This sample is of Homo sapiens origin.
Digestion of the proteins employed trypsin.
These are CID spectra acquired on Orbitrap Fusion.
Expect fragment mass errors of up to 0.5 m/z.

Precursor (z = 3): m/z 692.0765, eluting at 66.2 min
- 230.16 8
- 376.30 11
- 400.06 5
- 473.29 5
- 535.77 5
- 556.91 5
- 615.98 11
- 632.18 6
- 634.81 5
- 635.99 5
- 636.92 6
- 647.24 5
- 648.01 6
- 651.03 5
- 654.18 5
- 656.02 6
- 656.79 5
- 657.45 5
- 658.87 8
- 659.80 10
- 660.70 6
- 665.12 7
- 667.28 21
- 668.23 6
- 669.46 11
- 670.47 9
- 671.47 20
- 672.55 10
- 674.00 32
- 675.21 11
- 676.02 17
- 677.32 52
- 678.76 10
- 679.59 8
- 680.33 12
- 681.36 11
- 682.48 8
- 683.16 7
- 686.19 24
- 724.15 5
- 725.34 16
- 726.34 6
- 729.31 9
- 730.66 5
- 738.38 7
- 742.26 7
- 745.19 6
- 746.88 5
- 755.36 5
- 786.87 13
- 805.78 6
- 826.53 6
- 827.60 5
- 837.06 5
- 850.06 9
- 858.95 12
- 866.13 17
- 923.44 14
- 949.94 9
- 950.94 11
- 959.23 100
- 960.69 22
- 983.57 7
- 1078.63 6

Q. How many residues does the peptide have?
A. Residues: 15.

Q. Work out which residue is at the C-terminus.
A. K (lysine).

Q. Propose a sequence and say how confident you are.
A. [TMT6plex]-NGTGGLFQGK[Acetyl]TPLRK[TMT6plex] (firm, 99%)

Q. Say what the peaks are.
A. 686.19 -> precursor-H2O+++; 667.28 -> b11++; 866.13 -> y14++; 786.87 -> y12++; 376.30 -> y1; 850.06 -> b14++; 729.31 -> b6; 826.53 -> y5-NH3; 535.77 -> y7++

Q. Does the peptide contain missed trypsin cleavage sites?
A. Missed cleavages: 1; C-terminal to R14.

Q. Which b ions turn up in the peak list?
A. b6, b11 and b14.

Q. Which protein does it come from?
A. Targeting protein for Xklp2 (TPX2, Q9ULW0), residues 49 to 63.